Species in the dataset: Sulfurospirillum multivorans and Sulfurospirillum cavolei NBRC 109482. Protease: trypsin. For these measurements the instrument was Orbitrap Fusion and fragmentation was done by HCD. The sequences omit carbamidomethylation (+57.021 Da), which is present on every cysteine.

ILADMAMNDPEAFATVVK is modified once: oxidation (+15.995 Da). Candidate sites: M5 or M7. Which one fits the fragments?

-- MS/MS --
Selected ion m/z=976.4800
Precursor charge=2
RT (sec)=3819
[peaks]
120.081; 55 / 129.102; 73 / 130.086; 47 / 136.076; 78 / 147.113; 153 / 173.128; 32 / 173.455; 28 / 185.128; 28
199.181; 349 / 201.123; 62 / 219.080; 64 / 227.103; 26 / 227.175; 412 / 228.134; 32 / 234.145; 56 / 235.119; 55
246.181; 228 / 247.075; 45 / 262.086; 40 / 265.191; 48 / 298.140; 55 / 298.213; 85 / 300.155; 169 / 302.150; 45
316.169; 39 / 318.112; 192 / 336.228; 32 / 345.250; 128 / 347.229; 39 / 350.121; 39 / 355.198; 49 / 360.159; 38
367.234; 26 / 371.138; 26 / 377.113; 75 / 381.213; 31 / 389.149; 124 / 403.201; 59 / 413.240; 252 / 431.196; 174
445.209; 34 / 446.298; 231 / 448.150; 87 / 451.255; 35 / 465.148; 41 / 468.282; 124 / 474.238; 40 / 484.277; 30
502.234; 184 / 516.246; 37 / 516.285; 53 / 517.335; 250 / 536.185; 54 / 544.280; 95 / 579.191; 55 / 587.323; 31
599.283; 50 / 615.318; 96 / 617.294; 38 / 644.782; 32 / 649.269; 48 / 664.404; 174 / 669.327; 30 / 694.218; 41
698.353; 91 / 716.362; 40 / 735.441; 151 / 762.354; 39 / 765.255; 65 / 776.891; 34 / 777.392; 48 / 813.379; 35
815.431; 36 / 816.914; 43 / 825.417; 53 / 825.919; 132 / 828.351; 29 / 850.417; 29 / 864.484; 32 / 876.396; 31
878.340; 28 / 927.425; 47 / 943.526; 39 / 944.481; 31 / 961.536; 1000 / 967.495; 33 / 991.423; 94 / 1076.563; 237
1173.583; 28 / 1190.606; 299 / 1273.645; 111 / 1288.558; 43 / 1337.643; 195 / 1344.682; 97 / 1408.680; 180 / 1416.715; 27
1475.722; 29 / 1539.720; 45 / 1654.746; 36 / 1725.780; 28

The signal assigned to b6 at 615.318, y12 at 1337.643 and y13 at 1408.680 is compatible with M7 and not with M5. The location is M7: ILADMAM(ox)NDPEAFATVVK.

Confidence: near certain, 99%
Peak annotations: 120.081 (immonium F), 129.102 (y1-18), 130.086 (y1-17), 147.113 (y1), 173.128 (internal TV-28), 185.128 (internal LA), 199.181 (a2), 201.123 (internal TV), 219.080 (internal AM(ox)), 227.103 (internal PE), 227.175 (b2), 246.181 (y2), 247.075 (internal DM), 262.086 (internal M(ox)N), 298.140 (internal PEA), 298.213 (b3), 300.155 (internal LAD), 318.112 (internal ADM), 345.250 (y3), 350.121 (internal MAM(ox)), 377.113 (internal M(ox)ND), 389.149 (internal ADMA), 413.240 (b4), 431.196 (internal LADM), 445.209 (internal PEAF), 446.298 (y4), 448.150 (internal AM(ox)ND), 465.148 (internal DMAM(ox)), 516.246 (internal PEAFA), 516.285 (a5), 517.335 (y5), 544.280 (b5), 587.323 (a6), 615.318 (b6), 617.294 (internal PEAFAT), 664.404 (y6), 669.327 (y12^2), 698.353 (b7-64), 735.441 (y7), 762.354 (b7), 864.484 (y8), 876.396 (b8), 927.425 (b9-64), 943.526 (y9-18), 944.481 (prec-64^2), 961.536 (y9), 991.423 (b9), 1076.563 (y10), 1173.583 (y11-17), 1190.606 (y11), 1273.645 (y12-64), 1288.558 (b12), 1337.643 (y12), 1344.682 (y13-64), 1408.680 (y13), 1475.722 (y14-64), 1539.720 (y14), 1654.746 (y15), 1725.780 (y16)